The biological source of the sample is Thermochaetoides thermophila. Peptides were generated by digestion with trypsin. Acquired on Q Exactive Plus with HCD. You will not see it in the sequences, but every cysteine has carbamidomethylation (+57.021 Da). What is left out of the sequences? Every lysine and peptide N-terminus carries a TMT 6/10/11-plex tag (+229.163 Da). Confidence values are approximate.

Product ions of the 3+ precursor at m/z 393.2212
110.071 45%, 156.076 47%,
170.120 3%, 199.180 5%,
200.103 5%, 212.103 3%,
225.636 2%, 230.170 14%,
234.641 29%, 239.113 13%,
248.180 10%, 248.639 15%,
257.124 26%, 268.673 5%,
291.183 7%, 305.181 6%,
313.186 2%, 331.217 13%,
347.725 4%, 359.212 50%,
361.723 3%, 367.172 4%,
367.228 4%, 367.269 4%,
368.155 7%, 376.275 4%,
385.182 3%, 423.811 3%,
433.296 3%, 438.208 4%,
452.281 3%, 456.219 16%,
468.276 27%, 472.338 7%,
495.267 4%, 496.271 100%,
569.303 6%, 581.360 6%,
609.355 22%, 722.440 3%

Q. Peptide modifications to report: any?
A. No, nothing to report.

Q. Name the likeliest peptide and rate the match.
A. {"EHLIAQTH": 0.99}

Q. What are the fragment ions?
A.
| m/z | ion |
|---|---|
| 110.071 | imm(H) |
| 156.076 | y1 |
| 200.103 | internal AQ |
| 230.170 | cleaved tag |
| 239.113 | y2-H2O |
| 248.639 | b2++ |
| 257.124 | y2 |
| 305.181 | b3++ |
| 313.186 | internal IAQ |
| 331.217 | a1 |
| 359.212 | b1 |
| 361.723 | b4++ |
| 367.172 | y3-H2O |
| 368.155 | y3-NH3 |
| 385.182 | y3 |
| 438.208 | y4-H2O |
| 456.219 | y4 |
| 468.276 | a2 |
| 496.271 | b2 |
| 569.303 | y5 |
| 581.360 | a3 |
| 609.355 | b3 |
| 722.440 | b4 |

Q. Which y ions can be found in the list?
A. y1, y2, y3, y4 and y5.

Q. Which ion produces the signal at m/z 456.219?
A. What appears at m/z 456.219 is y4, namely the last 4 residues (AQTH), charge 1+.

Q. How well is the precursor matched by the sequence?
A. Expected m/z 393.2224; deviation -3.1 ppm.

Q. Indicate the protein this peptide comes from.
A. Uncharacterized protein (CTHT_0034160, G0S647, Chaetomium thermophilum), residues 108 to 115.